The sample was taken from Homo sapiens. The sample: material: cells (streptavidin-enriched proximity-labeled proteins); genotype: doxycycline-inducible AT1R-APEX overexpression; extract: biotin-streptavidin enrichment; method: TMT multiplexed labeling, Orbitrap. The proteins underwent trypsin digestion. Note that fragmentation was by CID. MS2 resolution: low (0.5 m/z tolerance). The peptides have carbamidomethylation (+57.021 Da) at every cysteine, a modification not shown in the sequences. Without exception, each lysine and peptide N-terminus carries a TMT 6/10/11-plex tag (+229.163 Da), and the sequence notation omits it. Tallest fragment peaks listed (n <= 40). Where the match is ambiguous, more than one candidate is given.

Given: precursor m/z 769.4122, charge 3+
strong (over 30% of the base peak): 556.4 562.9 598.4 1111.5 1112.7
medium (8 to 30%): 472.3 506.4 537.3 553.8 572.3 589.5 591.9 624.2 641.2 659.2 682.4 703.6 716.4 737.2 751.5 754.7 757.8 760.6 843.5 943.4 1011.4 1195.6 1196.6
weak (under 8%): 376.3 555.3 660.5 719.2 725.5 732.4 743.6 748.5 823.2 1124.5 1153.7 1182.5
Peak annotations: 943.4 -> y8, 472.3 -> y8 2+, 1111.5 -> y10, 556.4 -> y10 2+, 1182.5 -> y11, 591.9 -> y11 2+, 732.4 -> y14 2+, 572.3 -> b3, 659.2 -> b4, 843.5 -> b6, 1011.4 -> b8, 506.4 -> b8 2+, 1124.5 -> b9, 562.9 -> b9 2+, 1195.6 -> b10, 598.4 -> b10 2+, 682.4 -> b12 2+, 555.3 -> b3-NH3, 641.2 -> b4-H2O, 589.5 -> b10-H2O 2+, 1112.7 -> y10 iso1, 1196.6 -> b10 iso1
Rank 1: QDVSPSPALAPAPDSVEQLR [90%]
PTMs: only the fixed ones; Molecular formula: C97[13C]4H165N26[15N]O34; Calculated monoisotopic mass: 2305.2117 Da; Error: +1.3 ppm; Matched intensity: 74%; Species: Homo sapiens; Neutral mass: 2305.215 Da; Residues whose order the peaks leave open: Q1-V3, P5-S6, P7-A8, P11-A12, P13-R20